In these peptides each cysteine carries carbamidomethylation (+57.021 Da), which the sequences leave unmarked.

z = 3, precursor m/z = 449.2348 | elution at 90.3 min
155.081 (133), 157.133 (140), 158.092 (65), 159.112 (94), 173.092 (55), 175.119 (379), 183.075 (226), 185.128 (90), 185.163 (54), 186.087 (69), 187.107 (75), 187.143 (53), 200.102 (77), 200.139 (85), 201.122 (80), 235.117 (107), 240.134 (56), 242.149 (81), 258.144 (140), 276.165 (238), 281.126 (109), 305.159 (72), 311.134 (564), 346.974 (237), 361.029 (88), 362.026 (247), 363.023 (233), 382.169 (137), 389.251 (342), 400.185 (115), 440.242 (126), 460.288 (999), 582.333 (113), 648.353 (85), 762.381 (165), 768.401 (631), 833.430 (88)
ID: EAQAIANGMALTR
Confidence: 99%
PTMs: none
Calculated mass: 1344.6820 Da
Error: +0.4 ppm
Share of listed intensity explained: 58%
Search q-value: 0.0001
From protein: Cytosol aminopeptidase (pepA, O68822)
Location: 174-186
Species: Pseudomonas aeruginosa
Peak labels: 460.29 -> y(4) | 311.13 -> b(3)-H2O | 175.12 -> y(1) | 389.25 -> y(3) | 276.17 -> y(2) | 183.08 -> b(2)-H2O | 762.38 -> y(7) | 157.13 -> internal-AI-CO | 382.17 -> b(4)-H2O | 400.19 -> b(4) | 185.13 -> internal-AI | 833.43 -> y(8) | 648.35 -> y(6) | 200.10 -> internal-AQ | 186.09 -> internal-AN | 158.09 -> y(1)-NH3 | 173.09 -> a(2)

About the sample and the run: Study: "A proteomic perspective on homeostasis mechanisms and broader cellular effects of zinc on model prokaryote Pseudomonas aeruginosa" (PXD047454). Derived from Pseudomonas aeruginosa PAO1. Conditions of this sample: material: cells; medium: M9 minimal medium; time: 16 h (mid-log phase). The sample was digested using trypsin. The instrument used was Q Exactive.